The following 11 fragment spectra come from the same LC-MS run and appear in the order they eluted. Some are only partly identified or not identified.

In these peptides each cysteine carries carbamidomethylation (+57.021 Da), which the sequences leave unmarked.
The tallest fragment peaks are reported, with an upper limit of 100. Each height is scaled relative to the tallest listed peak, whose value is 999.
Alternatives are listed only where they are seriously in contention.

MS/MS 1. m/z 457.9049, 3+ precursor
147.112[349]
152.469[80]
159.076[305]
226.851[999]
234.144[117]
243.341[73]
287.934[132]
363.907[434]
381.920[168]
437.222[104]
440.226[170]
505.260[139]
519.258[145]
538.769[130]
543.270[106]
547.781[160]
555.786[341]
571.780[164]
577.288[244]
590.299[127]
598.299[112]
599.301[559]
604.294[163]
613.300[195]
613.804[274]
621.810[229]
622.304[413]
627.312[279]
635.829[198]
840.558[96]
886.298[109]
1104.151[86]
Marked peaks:
y1: 147.112
b2: 159.076
y2: 234.144
b8++: 440.226
b10++: 519.258
y10-H2O++: 547.781
b12-H2O++: 604.294
b12++: 613.300
b12++ 13C: 613.804
y12-NH3++: 627.312
y12++: 635.829
Possible identities:
1. TGTGRSYRGTTSK, probability 0.85
2. anything else, probability 0.15
Precursor error: +1.9 ppm
Matched intensity: 33%
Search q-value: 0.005
Measured neutral mass: 1370.693 Da

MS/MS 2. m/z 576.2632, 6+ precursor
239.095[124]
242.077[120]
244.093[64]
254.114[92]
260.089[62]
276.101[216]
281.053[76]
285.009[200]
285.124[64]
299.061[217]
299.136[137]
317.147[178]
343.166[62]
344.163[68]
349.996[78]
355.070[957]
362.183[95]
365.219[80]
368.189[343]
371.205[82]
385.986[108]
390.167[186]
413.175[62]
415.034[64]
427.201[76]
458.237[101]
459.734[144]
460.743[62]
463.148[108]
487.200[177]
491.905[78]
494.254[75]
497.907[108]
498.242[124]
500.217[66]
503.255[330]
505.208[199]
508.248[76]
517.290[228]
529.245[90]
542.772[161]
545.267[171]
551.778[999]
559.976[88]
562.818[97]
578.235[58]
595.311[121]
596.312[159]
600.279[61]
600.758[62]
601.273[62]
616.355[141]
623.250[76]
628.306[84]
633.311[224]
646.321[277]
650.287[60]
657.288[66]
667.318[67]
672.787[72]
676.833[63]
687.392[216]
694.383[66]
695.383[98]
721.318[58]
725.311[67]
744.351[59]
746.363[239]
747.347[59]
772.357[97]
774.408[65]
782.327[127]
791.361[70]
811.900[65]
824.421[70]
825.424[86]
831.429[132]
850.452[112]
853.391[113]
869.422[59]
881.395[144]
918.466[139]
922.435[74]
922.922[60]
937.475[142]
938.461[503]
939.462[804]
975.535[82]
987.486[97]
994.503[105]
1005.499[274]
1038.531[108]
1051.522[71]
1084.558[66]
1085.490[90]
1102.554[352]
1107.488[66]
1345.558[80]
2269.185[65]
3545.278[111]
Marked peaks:
internal GSD-H2O: 242.077
internal GSD: 260.089
internal SMG: 276.101
b3-H2O: 299.136
b3: 317.147
y11+++: 368.189
y3: 371.205
internal PEY: 390.167
y4: 458.237
y9++: 459.734
b5-H2O: 487.200
y10-H2O++: 494.254
y14+++: 497.907
y14+++ 13C: 498.242
y10++: 503.255
b5: 505.208
y11-H2O++: 542.772
y5: 545.267
y11++: 551.778
b6-H2O: 600.279
b6-NH3: 601.273
y6-H2O: 628.306
y12++: 633.311
y6: 646.321
y14++: 746.363
y7: 774.408
y22+++: 791.361
y8: 831.429
y9: 918.466
y10-H2O: 987.486
y10: 1005.499
y11-H2O: 1084.558
y11: 1102.554
Possible identities:
1. TQSMGLGSDGFTDSHHFGVPEYPSSGKTSSHSK, probability 0.90
Precursor error: -0.6 ppm
Matched intensity: 43%
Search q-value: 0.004
Measured neutral mass: 3451.536 Da

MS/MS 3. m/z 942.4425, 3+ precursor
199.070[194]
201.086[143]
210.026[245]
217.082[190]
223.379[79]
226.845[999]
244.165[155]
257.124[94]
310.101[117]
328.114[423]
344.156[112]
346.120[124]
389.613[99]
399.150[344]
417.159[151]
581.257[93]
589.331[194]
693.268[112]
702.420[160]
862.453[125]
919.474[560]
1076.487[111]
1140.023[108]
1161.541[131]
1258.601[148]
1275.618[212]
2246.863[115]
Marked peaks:
b2-H2O: 199.070
internal EA: 201.086
b2: 217.082
internal QQ: 257.124
b3-H2O: 328.114
internal SQQ: 344.156
b3: 346.120
b4-H2O: 399.150
b4: 417.159
y5: 589.331
y6: 702.420
y7: 862.453
y8: 919.474
b9-H2O: 1076.487
y19-NH3++: 1140.023
y11-NH3: 1258.601
y11: 1275.618
Possible identities:
1. ESEAICEKFSQQLNNQGCLSQQVK, probability 0.90
Precursor error: -2.2 ppm
Matched intensity: 61%
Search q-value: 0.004
Measured neutral mass: 2824.306 Da

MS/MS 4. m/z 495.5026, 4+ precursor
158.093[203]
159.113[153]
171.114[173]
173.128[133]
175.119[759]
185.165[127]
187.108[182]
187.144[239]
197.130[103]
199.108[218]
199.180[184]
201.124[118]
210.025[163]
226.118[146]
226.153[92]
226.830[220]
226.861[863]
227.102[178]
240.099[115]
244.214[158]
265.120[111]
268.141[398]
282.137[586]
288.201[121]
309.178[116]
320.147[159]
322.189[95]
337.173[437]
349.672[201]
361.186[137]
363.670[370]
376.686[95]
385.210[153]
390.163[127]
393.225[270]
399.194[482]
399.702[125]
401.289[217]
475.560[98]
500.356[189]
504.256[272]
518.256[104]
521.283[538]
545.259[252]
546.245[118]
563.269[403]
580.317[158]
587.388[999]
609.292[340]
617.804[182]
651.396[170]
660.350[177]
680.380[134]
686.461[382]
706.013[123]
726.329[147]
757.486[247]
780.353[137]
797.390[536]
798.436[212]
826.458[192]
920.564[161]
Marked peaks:
y1-NH3: 158.093
y1: 175.119
y5-NH3++: 309.178
y2: 322.189
y3: 393.225
y4-NH3: 504.256
y4: 521.283
b8++: 545.259
b9++: 609.292
b5: 660.350
Possible identities:
1. NFRIEHYEQQIQAFR, probability 0.99
Precursor error: +0.2 ppm
Matched intensity: 20%
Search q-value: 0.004
Measured neutral mass: 1977.981 Da

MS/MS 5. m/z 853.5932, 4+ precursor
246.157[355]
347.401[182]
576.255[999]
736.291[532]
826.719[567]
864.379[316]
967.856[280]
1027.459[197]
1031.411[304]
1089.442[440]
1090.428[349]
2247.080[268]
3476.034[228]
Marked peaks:
y5: 576.255
y6: 736.291
y7: 864.379
y8: 1027.459
b9-NH3: 1031.411
y17++: 1089.442
Possible identities:
1. QQSACKETDWPFCSDEDWNYKCPSGCR, probability 0.60
2. anything else, probability 0.40
Measured neutral mass: 3410.344 Da

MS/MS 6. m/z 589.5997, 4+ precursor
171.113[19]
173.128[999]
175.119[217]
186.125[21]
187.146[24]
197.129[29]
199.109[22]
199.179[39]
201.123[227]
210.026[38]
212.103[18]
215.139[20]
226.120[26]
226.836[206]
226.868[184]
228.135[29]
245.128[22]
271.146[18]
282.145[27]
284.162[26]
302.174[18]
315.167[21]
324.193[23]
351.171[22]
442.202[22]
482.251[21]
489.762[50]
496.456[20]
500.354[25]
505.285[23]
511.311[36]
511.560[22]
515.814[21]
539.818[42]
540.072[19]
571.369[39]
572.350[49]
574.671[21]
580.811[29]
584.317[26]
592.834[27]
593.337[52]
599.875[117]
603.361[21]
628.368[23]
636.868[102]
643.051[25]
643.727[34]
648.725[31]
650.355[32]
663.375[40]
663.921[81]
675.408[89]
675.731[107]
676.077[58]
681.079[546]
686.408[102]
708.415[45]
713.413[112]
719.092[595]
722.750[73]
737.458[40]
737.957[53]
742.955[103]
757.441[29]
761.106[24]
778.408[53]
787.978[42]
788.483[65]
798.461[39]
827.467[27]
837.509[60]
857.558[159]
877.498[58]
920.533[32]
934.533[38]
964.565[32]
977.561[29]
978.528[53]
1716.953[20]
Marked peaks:
a2: 173.128
y1: 175.119
b2: 201.123
internal NP: 212.103
internal LN: 228.135
internal PF: 245.128
b3: 315.167
y4: 500.354
y10++: 599.875
y16+++: 648.725
y11++: 663.921
y17+++: 681.079
y18+++: 719.092
y12++: 737.458
y12++ 13C: 737.957
y13++: 787.978
y13++ 13C: 788.483
y14++: 837.509
y7: 857.558
Possible identities:
1. SLNPNRVTFKANRPFLVLIR, probability 0.99
Precursor error: -0.1 ppm
Matched intensity: 56%
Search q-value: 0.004
Measured neutral mass: 2354.370 Da

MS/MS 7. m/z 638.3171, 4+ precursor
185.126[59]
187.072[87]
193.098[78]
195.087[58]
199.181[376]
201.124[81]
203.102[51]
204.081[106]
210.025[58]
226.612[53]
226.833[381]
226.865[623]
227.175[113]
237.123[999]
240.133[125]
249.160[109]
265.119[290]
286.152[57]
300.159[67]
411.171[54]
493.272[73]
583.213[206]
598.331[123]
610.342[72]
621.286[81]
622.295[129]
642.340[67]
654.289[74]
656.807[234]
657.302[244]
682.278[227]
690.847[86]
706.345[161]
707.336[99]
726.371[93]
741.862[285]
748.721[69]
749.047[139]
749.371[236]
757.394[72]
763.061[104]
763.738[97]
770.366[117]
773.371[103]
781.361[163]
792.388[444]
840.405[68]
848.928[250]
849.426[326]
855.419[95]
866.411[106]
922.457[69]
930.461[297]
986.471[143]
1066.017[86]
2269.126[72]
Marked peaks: no ion series assigned
Possible identities: none found
Measured neutral mass: 2549.239 Da

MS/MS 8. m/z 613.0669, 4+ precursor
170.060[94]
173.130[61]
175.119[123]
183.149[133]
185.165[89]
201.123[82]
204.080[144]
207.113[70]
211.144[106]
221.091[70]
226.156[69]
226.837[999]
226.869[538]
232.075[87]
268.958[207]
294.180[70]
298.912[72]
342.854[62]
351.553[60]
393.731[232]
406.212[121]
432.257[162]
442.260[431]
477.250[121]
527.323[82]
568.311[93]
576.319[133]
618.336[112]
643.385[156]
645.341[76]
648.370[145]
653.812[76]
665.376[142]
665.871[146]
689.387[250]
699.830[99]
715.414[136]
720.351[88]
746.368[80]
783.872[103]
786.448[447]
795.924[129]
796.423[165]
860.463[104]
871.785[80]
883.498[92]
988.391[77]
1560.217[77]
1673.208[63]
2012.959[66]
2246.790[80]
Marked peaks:
a2: 204.080
b2: 232.075
y7++: 393.731
y3: 406.212
y8++: 442.260
y4: 477.250
y5: 576.319
b12++: 699.830
b14++: 783.872
y7: 786.448
Possible identities:
1. CASFRDSM(+15.99)KSIVPAPPLVACVK, probability 0.90
Precursor error: +2.3 ppm
Matched intensity: 26%
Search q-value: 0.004
Measured neutral mass: 2448.238 Da

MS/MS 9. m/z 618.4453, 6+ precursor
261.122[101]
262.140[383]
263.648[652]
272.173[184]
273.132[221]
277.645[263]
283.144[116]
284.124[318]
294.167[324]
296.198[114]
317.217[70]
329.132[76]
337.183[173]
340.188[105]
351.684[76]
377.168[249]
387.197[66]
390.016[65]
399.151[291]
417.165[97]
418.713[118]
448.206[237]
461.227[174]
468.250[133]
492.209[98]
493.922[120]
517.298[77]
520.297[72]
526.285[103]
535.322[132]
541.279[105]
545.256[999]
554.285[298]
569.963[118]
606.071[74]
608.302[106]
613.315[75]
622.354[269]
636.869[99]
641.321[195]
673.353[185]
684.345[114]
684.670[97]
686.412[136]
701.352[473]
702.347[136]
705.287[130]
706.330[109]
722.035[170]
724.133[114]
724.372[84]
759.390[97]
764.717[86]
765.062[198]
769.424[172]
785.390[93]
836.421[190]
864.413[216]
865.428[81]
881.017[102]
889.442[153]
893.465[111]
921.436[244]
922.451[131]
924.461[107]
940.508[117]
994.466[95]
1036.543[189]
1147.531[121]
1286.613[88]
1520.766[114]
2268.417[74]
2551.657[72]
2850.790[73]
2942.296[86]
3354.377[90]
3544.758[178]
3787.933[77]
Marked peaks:
y2: 262.140
y5++: 273.132
b4++: 277.645
internal GPE: 284.124
b2: 294.167
internal PEL: 340.188
y3: 377.168
internal PADD: 399.151
y4: 448.206
b7++: 461.227
a4: 526.285
y5: 545.256
b4: 554.285
a5: 673.353
b5: 701.352
y6: 705.287
a6: 836.421
b6: 864.413
b7: 921.436
b9: 1147.531
b12: 1520.766
Possible identities:
1. RHPYFYGPELLFHAEEYKADFTECCPADDK, probability 0.90
Precursor error: -1.6 ppm
Matched intensity: 45%
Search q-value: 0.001
Measured neutral mass: 3704.628 Da

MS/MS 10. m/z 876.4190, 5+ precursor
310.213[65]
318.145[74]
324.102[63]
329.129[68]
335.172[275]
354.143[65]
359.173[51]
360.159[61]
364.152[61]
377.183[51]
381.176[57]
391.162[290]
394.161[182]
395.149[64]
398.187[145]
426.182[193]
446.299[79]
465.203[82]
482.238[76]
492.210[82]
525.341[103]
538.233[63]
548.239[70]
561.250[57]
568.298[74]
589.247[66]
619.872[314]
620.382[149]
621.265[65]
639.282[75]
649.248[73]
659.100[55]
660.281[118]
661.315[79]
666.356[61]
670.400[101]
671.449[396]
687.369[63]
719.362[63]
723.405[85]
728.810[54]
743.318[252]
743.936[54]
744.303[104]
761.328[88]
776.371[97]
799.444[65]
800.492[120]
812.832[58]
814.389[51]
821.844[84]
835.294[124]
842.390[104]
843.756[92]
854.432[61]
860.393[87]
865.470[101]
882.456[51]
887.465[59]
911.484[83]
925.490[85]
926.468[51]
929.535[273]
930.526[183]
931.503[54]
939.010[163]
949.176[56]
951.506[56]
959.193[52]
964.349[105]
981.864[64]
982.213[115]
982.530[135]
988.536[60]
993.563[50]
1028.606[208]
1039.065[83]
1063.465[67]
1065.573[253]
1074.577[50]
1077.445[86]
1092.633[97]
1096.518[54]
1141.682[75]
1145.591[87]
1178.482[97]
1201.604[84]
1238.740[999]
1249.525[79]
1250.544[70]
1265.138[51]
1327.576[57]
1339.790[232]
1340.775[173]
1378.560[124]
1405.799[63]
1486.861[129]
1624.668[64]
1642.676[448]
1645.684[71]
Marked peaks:
internal PLV: 310.213
internal CY: 324.102
internal PAC: 329.129
internal QFT-H2O: 359.173
internal YEA: 364.152
internal QFT: 377.183
internal ADPP: 381.176
internal FDQ: 391.162
b3: 394.161
internal PPAC: 426.182
y4: 446.299
b4: 465.203
internal DQFT: 492.210
internal PKSLV: 525.341
internal FDQF: 538.233
b5-H2O: 548.239
internal PLVEE: 568.298
internal PPACY: 589.247
y11++: 619.872
internal PPACYA: 660.281
b6-H2O: 661.315
y12++: 670.400
y6: 671.449
b12++: 728.810
y13++: 743.936
y14-NH3++: 799.444
y7: 800.492
b14-H2O++: 812.832
b14++: 821.844
y15++: 865.470
y8: 929.535
y16++: 939.010
y17++: 988.536
y9: 1028.606
y18++: 1039.065
y19-H2O++: 1065.573
y19++: 1074.577
b9: 1096.518
y10: 1141.682
y11: 1238.740
b11: 1327.576
y12: 1339.790
y13: 1486.861
b14-H2O: 1624.668
b14: 1642.676
Possible identities:
1. TYEATLEKCCAEADPPACYATVFDQFTPLVEEPKSLVK, probability 0.99
Precursor error: +1.3 ppm
Matched intensity: 57%
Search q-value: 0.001
Measured neutral mass: 4377.059 Da

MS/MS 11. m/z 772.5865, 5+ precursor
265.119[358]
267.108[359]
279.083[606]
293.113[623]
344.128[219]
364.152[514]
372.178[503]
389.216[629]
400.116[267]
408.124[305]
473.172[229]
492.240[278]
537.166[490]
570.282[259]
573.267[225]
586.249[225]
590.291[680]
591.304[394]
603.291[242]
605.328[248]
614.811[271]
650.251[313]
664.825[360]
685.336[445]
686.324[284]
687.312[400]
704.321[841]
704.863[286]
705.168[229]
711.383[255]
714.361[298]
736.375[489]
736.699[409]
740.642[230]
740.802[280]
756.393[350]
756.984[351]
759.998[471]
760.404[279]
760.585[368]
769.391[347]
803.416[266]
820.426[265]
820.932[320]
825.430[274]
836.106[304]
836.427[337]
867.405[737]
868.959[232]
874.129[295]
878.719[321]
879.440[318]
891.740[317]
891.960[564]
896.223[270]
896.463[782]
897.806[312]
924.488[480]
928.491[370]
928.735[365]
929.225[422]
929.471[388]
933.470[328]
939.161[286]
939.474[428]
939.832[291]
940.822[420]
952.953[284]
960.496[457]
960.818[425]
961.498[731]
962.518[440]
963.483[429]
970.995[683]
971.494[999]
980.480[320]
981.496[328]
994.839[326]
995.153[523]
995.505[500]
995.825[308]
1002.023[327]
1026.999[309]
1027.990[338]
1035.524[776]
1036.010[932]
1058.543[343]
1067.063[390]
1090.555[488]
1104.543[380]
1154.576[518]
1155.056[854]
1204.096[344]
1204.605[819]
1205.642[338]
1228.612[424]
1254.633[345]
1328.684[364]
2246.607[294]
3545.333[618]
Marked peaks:
b2: 279.083
b3-CH4SO: 344.128
internal YEA: 364.152
internal EEI: 372.178
y3: 389.216
b3: 408.124
b4-CH4SO: 473.172
b4: 537.166
y5-NH3: 573.267
y5: 590.291
y10-H2O++: 603.291
b5: 650.251
y6-H2O: 686.324
y6-NH3: 687.312
y6: 704.321
y18+++: 736.375
y13++: 820.426
y13++ 13C: 820.932
y21+++: 836.106
y7: 867.405
b22+++: 879.440
b24+++: 960.496
y16++: 970.995
y16++ 13C: 971.494
y8: 980.480
y25+++: 994.839
y17-NH3++: 1026.999
y17++: 1035.524
b27+++: 1090.555
y19++: 1154.576
y20++: 1204.096
y20++ 13C: 1204.605
Possible identities:
1. M(+15.99)MEEIVKYEALVVTHESTIRFLQDIYNSNNQK, probability 0.55
2. MM(+15.99)EEIVKYEALVVTHESTIRFLQDIYNSNNQK, probability 0.45
Same sequence; the site is what is uncertain.
Measured neutral mass: 3857.896 Da

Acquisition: Source organism: Equus caballus. Sample details: health: non-pregnant; time: day 14 post-ovulation. Protein cleavage by trypsin. MS/MS fragmentation: HCD.